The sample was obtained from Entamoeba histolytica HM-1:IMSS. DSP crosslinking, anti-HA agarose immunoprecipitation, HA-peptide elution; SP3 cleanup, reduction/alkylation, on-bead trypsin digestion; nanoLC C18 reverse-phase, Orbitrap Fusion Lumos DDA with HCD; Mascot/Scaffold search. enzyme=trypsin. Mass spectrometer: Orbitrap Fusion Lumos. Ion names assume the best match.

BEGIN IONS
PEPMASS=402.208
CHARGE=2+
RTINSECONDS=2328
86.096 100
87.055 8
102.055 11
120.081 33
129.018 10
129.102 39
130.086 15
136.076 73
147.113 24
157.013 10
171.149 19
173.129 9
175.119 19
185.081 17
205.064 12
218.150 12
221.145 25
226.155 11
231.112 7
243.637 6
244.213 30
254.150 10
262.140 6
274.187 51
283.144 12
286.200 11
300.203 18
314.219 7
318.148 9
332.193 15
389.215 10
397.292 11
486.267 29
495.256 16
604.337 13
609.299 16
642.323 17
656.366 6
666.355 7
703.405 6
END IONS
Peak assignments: 86.096 Imm-L/I, 175.119 y1, 205.064 b2, 243.637 y4^2+, 254.150 b3-CH4SO, 274.187 y2, 318.148 b3, 389.215 y3, 486.267 y4
Peptide: M(ox)GLPDVR
Reliability: firm, 99%
Modifications: oxidation on M1
Monoisotopic mass: 802.4007 Da
Intensity explained: 32%
Source protein: phenylalanine--tRNA ligase (EHI_078230, C4M538)
Neutral mass: 802.401 Da
Order not fixed by the main ion series: M1-G2